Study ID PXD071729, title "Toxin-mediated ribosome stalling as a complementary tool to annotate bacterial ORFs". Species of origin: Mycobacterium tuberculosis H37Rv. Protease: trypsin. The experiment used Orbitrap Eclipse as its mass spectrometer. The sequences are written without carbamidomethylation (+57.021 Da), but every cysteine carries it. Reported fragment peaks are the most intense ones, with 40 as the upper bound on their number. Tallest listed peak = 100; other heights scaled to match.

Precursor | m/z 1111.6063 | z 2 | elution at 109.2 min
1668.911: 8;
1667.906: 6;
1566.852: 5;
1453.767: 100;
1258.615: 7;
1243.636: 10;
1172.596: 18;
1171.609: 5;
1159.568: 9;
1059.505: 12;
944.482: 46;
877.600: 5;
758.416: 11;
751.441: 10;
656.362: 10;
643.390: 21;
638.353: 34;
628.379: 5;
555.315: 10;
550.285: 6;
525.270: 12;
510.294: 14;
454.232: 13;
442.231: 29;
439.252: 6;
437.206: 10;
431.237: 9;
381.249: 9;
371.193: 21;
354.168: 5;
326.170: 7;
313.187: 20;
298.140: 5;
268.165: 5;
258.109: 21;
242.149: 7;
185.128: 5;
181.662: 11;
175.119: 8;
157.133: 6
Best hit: AIQELTLPLALDGEDVIGQAR (confidence 99%)
PTMs: none
Elemental formula: C97H164N26O33
Calculated mass: 2221.1954 Da
Mass error: +1.2 ppm
From protein: RNA helicase (rhlE, O05855)
Observed mass: 2221.198 Da
Peptide ends: one end was not made by the enzyme
Stretches of unproven order: A1-I2, P8-L9, G13-E14, V16-I17, G18-A20
Matched peaks:
1668.911: 8 (y16 13C);
1667.906: 6 (y16);
1566.852: 5 (y15);
1453.767: 100 (y14);
1258.615: 7 (?);
1243.636: 10 (y12);
1172.596: 18 (y11);
1171.609: 5 (?);
1159.568: 9 (?);
1059.505: 12 (y10);
944.482: 46 (y9);
877.600: 5 (?);
758.416: 11 (y7);
751.441: 10 (b7-H2O);
656.362: 10 (b6);
643.390: 21 (y6);
638.353: 34 (b6-H2O);
628.379: 5 (?);
555.315: 10 (b5);
550.285: 6 (?);
525.270: 12 (?);
510.294: 14 (PLALD internal);
454.232: 13 (?);
442.231: 29 (b4);
439.252: 6 (?);
437.206: 10 (?);
431.237: 9 (y4);
381.249: 9 (?);
371.193: 21 (IQE internal);
354.168: 5 (?);
326.170: 7 (?);
313.187: 20 (b3);
298.140: 5 (?);
268.165: 5 (?);
258.109: 21 (QE internal);
242.149: 7 (IQ internal);
185.128: 5 (b2);
181.662: 11 (?);
175.119: 8 (y1);
157.133: 6 (a2)